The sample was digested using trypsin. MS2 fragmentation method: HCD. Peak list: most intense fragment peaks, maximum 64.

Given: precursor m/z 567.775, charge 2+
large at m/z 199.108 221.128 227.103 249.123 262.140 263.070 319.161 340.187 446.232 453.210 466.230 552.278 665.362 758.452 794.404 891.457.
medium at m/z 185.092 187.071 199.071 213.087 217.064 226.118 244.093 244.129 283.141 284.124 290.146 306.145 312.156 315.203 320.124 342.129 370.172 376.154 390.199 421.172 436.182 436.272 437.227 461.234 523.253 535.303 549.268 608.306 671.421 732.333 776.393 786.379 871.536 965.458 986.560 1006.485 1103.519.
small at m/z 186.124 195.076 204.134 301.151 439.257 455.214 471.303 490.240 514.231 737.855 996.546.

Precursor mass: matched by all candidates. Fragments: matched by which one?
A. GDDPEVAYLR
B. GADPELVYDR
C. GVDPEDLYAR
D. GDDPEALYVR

GADPELVYDR (B). Matched b and y ions: 0 for A, 9 for B, 0 for C and 0 for D.

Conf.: 99%
Peaks accounted for:
665.362  y5
891.457  y7
794.404  y6
552.278  y4
446.232  y7++
453.210  y3
227.103  internal PE
199.108  internal PE-CO
340.187  internal PEL
244.093  b3
342.129  internal DPE
1006.485  y8
213.087  internal DP
776.393  y6-H2O
290.146  y2
437.227  y7-H2O++
185.092  internal DP-CO
284.124  internal ADP
187.071  internal AD
436.182  y3-NH3
455.214  internal DPEL
439.257  internal PELV
Likely co-fragmented peptide: M(ox)DLSSLRPAK [z=2] - b2 263.070, y3 315.203, b3 376.154, y4 471.303, y6 671.421, y7 758.452, y8 871.536, y9 986.560